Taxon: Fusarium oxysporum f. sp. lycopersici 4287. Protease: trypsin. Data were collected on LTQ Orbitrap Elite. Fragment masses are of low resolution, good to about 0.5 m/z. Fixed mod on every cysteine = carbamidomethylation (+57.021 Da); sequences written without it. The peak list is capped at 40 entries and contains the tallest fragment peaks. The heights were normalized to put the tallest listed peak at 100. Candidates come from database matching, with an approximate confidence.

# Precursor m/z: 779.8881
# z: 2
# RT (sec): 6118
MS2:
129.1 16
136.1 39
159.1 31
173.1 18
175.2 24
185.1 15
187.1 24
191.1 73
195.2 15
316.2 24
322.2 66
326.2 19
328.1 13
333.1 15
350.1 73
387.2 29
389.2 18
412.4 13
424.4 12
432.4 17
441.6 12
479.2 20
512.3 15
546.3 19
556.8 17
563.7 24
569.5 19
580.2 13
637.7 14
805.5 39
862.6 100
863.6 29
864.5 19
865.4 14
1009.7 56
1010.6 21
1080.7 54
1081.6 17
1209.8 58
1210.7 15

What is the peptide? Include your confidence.
YWEAFGPATFITR (0.99)

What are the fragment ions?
{"159.1": "Imm-W", "175.2": "y1", "322.2": "a2", "350.1": "b2", "389.2": "y3", "479.2": "b3", "637.7": "y5", "805.5": "y7", "862.6": "y8", "863.6": "y8 M+1", "1009.7": "y9", "1010.6": "y9 M+1", "1080.7": "y10", "1081.6": "y10 M+1", "1209.8": "y11", "1210.7": "y11 M+1"}

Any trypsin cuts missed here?
No site was missed.

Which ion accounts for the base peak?
m/z 862.6 represents y8, namely the last 8 residues (GPATFITR), charge 1+.